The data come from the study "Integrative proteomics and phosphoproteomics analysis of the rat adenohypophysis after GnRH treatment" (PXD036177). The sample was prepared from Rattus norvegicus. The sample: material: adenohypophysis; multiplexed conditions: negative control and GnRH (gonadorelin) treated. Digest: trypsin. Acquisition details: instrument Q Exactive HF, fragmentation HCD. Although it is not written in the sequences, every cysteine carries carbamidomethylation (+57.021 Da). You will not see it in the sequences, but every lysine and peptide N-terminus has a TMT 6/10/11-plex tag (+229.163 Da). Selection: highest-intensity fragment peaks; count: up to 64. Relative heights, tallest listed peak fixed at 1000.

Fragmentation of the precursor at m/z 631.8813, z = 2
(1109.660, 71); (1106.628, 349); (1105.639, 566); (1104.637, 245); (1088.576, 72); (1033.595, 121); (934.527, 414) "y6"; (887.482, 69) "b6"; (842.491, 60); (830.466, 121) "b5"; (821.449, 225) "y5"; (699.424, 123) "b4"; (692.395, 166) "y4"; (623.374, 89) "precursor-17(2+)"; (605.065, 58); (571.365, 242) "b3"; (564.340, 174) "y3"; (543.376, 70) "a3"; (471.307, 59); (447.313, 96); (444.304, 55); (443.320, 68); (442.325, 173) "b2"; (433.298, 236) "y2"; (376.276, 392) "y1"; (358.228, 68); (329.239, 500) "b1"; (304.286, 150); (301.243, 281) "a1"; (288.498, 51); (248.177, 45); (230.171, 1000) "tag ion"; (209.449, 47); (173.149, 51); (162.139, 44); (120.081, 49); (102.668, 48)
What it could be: {"VIEQMGK": "99%"}
Matched intensity: 64%; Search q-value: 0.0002